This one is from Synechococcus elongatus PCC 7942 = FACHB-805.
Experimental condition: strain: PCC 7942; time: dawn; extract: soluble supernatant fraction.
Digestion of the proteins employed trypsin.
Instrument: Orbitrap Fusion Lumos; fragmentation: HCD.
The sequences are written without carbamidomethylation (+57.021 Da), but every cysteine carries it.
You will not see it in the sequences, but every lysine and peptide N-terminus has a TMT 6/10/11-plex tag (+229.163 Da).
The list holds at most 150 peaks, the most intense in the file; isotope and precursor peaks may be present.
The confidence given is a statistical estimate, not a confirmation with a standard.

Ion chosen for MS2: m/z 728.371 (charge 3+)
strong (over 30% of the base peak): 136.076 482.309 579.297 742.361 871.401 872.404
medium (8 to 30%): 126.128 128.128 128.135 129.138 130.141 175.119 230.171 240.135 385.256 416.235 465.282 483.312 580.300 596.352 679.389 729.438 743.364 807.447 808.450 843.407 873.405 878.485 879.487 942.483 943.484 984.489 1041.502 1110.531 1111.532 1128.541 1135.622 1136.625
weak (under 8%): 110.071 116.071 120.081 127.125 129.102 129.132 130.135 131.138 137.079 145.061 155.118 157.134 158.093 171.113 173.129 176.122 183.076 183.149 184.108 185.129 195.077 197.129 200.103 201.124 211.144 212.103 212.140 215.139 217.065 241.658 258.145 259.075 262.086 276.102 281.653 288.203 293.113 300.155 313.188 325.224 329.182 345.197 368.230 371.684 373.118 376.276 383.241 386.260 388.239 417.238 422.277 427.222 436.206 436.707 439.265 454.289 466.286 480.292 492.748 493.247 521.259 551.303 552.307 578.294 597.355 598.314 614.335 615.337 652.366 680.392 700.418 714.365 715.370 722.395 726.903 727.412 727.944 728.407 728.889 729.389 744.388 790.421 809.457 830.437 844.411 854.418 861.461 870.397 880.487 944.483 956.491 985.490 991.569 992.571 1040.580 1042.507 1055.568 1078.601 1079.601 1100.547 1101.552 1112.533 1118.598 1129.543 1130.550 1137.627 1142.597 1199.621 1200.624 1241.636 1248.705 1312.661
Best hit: DAYYEIGSLAQM(+15.99)NPPLR
Estimated confidence: secure
Molecular formula: C94[13C]4H152N23[15N]O30S; Calculated monoisotopic mass: 2182.0931 Da; Protein: Dihydroorotase, multifunctional complex type (Synpcc7942_0488, Q31QZ9); Protein positions: 265-281; Taxon: Synechococcus elongatus; Order not fixed by the main ion series: Q11-M12
Fragment assignments:
175.119  y1
288.203  y2
385.256  y3
482.309  y4
241.658  y4^2
596.352  y5
942.483  y8
1055.568  y9
1142.597  y10
1199.621  y11
345.197  b1
416.235  b2
579.297  b3
742.361  b4
871.401  b5
984.489  b6
1041.502  b7
1128.541  b8
1241.636  b9
1312.661  b10
158.093  y1-NH3
368.230  y3-NH3
465.282  y4-NH3
679.389  y6-CH4SO
807.447  y7-CH4SO
854.418  y7-NH3
878.485  y8-CH4SO
991.569  y9-CH4SO
1078.601  y10-CH4SO
1135.622  y11-CH4SO
1248.705  y12-CH4SO
1110.531  b8-H2O
388.239  a2
551.303  a3
714.365  a4
843.407  a5
956.491  a6
1100.547  a8
145.061  internal-GS
157.134  internal-LA-CO
171.113  internal-IG
173.129  internal-SL-CO
183.149  internal-PL-CO
184.108  internal-NP-CO
185.129  internal-LA
200.103  internal-AQ
201.124  internal-SL
211.144  internal-PL
212.103  internal-NP
240.135  internal-IGS-H2O
258.145  internal-IGS
262.086  internal-M(+15.99)N
276.102  internal-QM(+15.99)
293.113  internal-YE
300.155  internal-EIG
313.188  internal-LAQ
329.182  internal-GSLA
136.076  immonium Y
230.171  cleaved tag
126.128  reporter ion
127.125  reporter ion
128.128  reporter ion
128.135  reporter ion
129.132  reporter ion
129.138  reporter ion
130.135  reporter ion
130.141  reporter ion
131.138  reporter ion
137.079  immonium Y 13C
176.122  y1 13C
386.260  y3 13C
417.238  b2 13C
466.286  y4-NH3 13C
483.312  y4 13C
552.307  a3 13C
580.300  b3 13C
597.355  y5 13C
680.392  y6-CH4SO 13C
715.370  a4 13C
743.364  b4 13C
808.450  y7-CH4SO 13C
809.457  y7-CH4SO 13C2
844.411  a5 13C
872.404  b5 13C
873.405  b5 13C2
879.487  y8-CH4SO 13C
880.487  y8-CH4SO 13C2
943.484  y8 13C
944.483  y8 13C2
985.490  b6 13C
992.571  y9-CH4SO 13C
1042.507  b7 13C
1079.601  y10-CH4SO 13C
1101.552  a8 13C
1111.532  b8-H2O 13C
1112.533  b8-H2O 13C2
1129.543  b8 13C
1130.550  b8 13C2
1136.625  y11-CH4SO 13C
1137.627  y11-CH4SO 13C2
1200.624  y11 13C